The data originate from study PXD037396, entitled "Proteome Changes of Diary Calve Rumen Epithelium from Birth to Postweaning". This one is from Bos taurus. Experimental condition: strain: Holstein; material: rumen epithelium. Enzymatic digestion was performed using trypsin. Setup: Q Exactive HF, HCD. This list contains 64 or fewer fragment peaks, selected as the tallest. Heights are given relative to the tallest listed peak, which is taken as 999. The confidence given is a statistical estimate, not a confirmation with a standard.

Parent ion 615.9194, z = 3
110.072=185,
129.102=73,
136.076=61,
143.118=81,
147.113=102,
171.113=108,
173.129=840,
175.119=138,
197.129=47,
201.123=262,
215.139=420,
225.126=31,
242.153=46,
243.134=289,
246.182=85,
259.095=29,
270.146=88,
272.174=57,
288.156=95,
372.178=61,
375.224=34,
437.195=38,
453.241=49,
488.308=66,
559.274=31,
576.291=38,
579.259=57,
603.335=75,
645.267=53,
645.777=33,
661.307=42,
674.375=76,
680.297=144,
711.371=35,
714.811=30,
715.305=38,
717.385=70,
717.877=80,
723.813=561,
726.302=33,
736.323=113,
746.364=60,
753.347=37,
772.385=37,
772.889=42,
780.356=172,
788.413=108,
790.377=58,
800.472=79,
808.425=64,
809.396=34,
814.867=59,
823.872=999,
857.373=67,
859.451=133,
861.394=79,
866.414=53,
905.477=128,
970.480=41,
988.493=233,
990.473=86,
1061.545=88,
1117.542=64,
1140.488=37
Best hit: C(pyrocam)LYHTEGEHC(cam)QLC(cam)R [outside chance, 35%] / anything else [favoured, 65%]
Observed mass: 1844.736 Da
Ions assigned:
- imm. H, 110.072
- imm. Y, 136.076
- y1+, 175.119
- y6++, 437.195
- y4+, 576.291
- y10++, 645.267
- y5+, 736.323